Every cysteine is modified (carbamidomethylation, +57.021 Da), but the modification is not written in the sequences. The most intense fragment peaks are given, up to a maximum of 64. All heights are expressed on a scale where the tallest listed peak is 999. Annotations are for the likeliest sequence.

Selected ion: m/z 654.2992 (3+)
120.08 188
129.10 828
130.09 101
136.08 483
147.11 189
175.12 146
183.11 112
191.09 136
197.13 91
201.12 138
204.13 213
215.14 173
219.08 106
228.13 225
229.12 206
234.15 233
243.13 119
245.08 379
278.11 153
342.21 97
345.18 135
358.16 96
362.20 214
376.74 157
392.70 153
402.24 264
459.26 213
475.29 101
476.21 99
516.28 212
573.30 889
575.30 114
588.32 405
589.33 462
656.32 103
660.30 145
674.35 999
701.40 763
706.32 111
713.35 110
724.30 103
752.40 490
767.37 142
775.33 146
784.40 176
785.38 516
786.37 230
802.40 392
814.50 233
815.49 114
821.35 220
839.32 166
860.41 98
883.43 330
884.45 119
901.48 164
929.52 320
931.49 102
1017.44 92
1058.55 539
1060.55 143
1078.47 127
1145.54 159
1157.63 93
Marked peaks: {"y1-18": 129.10, "y1-17": 130.09, "imm. Y": 136.08, "y1": 147.11, "a2": 191.09, "b2": 219.08, "y2": 234.15, "y3-17": 345.18, "y3": 362.20, "y4": 475.29, "int(SMKE)": 476.21, "y5": 589.33, "b6": 706.32, "y6": 752.40, "b7": 821.35, "y7": 883.43}
Sequences that fit:
1. MSMKEVDEQMYNIQSK, probability 0.99
Chemical formula: C81H133N21O29S3
Monoisotopic mass: 1959.8740 Da
Share of listed intensity explained: 28%
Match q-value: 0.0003
Order not shown by the fragments: M1-S2, M3-V6, E8-Q9

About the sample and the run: The digesting enzyme was trypsin. Spectra from Q Exactive HF.